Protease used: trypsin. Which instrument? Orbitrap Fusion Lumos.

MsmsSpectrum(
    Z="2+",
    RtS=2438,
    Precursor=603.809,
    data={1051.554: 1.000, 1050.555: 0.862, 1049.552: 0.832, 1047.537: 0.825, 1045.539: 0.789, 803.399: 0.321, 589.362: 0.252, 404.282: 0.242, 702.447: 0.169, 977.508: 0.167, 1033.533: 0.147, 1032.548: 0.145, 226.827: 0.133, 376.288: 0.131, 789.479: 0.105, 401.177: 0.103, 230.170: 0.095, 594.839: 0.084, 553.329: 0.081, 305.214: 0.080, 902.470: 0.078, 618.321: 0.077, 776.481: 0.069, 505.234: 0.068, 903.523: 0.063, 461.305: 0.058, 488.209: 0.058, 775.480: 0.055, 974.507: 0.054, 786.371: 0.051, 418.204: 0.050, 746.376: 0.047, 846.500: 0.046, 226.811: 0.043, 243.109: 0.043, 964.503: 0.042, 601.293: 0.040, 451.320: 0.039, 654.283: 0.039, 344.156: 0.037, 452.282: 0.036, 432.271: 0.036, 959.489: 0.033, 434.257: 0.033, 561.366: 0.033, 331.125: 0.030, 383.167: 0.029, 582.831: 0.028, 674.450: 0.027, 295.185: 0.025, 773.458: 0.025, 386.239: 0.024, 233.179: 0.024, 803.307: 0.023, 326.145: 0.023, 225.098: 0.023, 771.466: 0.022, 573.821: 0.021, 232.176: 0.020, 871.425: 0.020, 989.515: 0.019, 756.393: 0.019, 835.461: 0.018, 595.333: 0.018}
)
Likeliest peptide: [+304.2071]-FTPQGESH, probability 0.98
Modifications: a TMTpro tag on the N-terminus | Elemental formula: C47[13C]7H80N12[15N]2O17 | Calculated mass: 1205.6001 Da | Explained intensity: 6% | Neutral mass: 1205.603 Da | Order not fixed by the main ion series: P3-G5, S7-H8
Marked peaks: 243.109: y(2) | 654.283: y(6) | 452.282: b(1) | 553.329: b(2) | 835.461: b(5) | 964.503: b(6) | 225.098: y(2)-H2O | 1033.533: b(7)-H2O | 305.214: cleaved tag
Probable second peptide in the scan: [+304.2071]-VGQLSGGER [z=2] - 418.204: y(4) | 461.305: b(2) | 505.234: y(5) | 589.362: b(3) | 618.321: y(6) | 702.447: b(4) | 746.376: y(7) | 789.479: b(5) | 803.399: y(8) | 846.500: b(6) | 903.523: b(7)